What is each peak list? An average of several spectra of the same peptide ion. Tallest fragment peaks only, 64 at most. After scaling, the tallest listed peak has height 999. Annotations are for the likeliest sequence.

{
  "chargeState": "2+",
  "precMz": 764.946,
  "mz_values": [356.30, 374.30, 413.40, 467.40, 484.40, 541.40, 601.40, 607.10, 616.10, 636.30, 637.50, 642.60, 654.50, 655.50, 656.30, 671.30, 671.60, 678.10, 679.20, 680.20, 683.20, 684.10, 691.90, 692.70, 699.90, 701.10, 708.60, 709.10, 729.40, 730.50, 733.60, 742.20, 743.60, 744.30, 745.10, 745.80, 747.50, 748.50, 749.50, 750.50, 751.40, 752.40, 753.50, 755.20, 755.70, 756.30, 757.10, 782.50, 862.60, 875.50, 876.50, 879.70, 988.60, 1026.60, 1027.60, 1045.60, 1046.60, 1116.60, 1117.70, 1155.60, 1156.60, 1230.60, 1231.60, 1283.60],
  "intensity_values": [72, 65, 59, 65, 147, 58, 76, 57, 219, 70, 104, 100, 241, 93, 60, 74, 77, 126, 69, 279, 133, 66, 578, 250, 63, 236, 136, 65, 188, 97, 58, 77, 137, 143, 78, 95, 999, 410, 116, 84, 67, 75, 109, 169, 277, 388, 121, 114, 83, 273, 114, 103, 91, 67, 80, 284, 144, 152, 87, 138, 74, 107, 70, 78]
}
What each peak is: y3 (374.30), y6 (747.50), y7 (875.50), y8 (988.60), y9 (1045.60), y10 (1116.60), y11 (1230.60), y11^2 (616.10), y12^2 (680.20), y13^2 (708.60), b4 (413.40), b5 (484.40), b6 (541.40), b7 (654.50), b8 (782.50), b9 (879.70), b10 (1026.60), b11 (1155.60), b12 (1283.60), b12^2 (642.60), b13^2 (691.90), y3-H2O (356.30), y6-H2O (729.40), y9-H2O (1027.60), b5-NH3 (467.40), b7-H2O (636.30), b7-NH3 (637.50), b9-NH3 (862.60), precursor-H2O^2 (756.30), b7 isotope (655.50), y6-H2O isotope (730.50), y6 isotope (748.50), y7 isotope (876.50), y9 isotope (1046.60), y10 isotope (1117.70), b11 isotope (1156.60), y11 isotope (1231.60)
Interpretation: LGKNAGLKPFEQVK
Posterior probability: 0.99
Modified residues: none | Monoisotopic mass: 1527.8773 Da | Share of listed intensity explained: 68% | Bond coverage: 13 of 13 | Protein's organism: Rattus norvegicus

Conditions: Species: Rattus norvegicus. These are CID spectra. Low-resolution MS/MS; allow 0.5 m/z on fragment masses.